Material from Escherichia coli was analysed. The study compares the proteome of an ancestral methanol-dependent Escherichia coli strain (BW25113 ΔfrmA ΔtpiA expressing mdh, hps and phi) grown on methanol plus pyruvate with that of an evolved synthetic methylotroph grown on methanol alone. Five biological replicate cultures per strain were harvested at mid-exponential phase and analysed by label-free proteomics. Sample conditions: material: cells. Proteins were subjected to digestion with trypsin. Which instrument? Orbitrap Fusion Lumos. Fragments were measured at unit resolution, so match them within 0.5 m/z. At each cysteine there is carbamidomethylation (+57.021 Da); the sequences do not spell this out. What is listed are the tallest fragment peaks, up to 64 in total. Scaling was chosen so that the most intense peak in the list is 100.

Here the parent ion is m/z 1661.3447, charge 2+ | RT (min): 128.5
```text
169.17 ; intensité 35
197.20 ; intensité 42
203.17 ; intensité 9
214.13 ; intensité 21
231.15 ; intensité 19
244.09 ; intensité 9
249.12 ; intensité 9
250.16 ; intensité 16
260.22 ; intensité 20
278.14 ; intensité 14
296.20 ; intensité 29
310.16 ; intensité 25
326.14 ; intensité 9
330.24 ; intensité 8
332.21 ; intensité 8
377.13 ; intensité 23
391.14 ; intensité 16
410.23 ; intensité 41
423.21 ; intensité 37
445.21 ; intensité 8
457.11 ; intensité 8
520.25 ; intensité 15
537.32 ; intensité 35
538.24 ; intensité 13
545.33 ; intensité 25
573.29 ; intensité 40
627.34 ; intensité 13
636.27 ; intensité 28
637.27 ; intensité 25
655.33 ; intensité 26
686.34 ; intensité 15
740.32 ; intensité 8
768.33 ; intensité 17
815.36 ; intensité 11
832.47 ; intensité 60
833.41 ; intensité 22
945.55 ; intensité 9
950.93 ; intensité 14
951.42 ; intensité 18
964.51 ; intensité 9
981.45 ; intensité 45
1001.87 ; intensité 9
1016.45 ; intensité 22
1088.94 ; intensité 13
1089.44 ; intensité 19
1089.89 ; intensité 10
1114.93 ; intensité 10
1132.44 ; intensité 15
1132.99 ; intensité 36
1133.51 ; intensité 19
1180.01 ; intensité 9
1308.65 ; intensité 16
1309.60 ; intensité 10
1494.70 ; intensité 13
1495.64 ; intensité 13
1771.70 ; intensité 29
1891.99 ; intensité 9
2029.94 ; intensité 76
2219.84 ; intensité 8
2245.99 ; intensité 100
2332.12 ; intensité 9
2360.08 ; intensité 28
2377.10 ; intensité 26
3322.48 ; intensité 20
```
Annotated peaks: {"y2 +LK": 260.22, "y3 +Y": 423.21, "y4 +N": 537.32, "y5 +V": 636.27, "y7 +PV": 832.47, "y8 +L": 945.55, "b2 +VM": 231.15, "b3 +V": 330.24, "b6 +TSH": 655.33, "b7 +L": 768.33, "b9 +GR": 981.45, "b12 +PTE": 1308.65, "b14 +GE": 1494.70, "b16 +YN": 1771.70, "b17^2+ +E": 951.42, "b18 +E": 2029.94, "b19^2+ +F": 1089.44, "b20^2+ +S": 1132.99, "b21 +L": 2377.10, "y4-NH3": 520.25, "y7-NH3": 815.36, "b9-NH3": 964.51, "b20-H2O": 2245.99, "b21-NH3": 2360.08, "a2": 203.17, "a6": 627.34, "a7": 740.32, "y4 M+1": 538.24, "y7 M+1": 833.41, "b12 M+1": 1309.60, "b14 M+1": 1495.64}
Best hit: VMVTSHLGRPTEGEYNEEFSLLPVVNYLK, 0.99
Mods: none
Chemical formula: C150H233N37O46S
Calculated monoisotopic mass: 3320.6751 Da
Precursor mass error: -0.1 ppm
Share of listed intensity explained: 57%
Cleavages seen: 18 of 28
From protein: Phosphoglycerate kinase (pgk, Q8XD03)
Location: 54-82
Protein's organism: Escherichia coli
Observed mass: 3320.675 Da